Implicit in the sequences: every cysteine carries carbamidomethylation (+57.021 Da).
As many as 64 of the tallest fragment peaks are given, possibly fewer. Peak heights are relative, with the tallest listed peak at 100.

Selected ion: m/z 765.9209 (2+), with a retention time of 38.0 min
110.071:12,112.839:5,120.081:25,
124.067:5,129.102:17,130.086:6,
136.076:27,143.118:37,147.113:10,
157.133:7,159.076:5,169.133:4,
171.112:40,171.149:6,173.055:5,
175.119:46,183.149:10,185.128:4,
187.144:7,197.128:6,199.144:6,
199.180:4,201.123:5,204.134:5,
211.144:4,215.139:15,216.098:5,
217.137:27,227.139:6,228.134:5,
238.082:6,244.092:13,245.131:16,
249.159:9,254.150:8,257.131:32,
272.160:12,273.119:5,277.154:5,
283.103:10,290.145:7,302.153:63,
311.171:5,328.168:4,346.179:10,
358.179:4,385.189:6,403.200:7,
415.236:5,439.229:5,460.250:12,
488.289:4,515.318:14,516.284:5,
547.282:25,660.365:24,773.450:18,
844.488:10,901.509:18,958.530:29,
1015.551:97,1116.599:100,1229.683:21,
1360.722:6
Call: GIMLTGGGALLSGLDR (confident, 99%)
Modified residues: none | Formula: C65H115N19O21S | Explained intensity: 72% | Bonds covered: 13 of 15 | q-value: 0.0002 | Source protein: Cell shape-determining protein MreB (mreB, A3DBK0) | Taxon: Acetivibrio thermocellus | Measured neutral mass: 1529.827 Da | Residues the ladder does not order: G1-I2, G13-L14
Peak identities:
175.119,y1+
290.145,y2+
460.250,y4+
547.282,y5+
660.365,y6+
773.450,y7+
844.488,y8+
901.509,y9+
958.530,y10+
1015.551,y11+
1116.599,y12+
1229.683,y13+
1360.722,y14+
171.112,b2+
302.153,b3+
415.236,b4+
516.284,b5+
273.119,y2-NH3+
143.118,a2+
488.289,a5+
157.133,AL-CO internal
159.076,TG internal
185.128,AL internal
187.144,LT-CO internal
197.128,LT-H2O internal
201.123,LS internal
215.139,LT internal
216.098,TGG internal
217.137,IM-CO internal
245.131,IM internal
254.150,LTG-H2O internal
272.160,LTG internal
328.168,MLT-H2O internal
346.179,MLT internal
403.200,MLTG internal

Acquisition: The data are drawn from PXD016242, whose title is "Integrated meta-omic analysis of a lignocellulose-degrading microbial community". Experimental condition: organism: SEM1b microbial consortium (Ruminiclostridium thermocellum, Coprothermobacter proteolyticus, Methanothermobacter thermautotrophicus and others); material: cells from culture; medium: spruce cellulose medium; time: 18 h. Digestion of the proteins employed trypsin. Mass spectrometer Q Exactive, fragmentation HCD.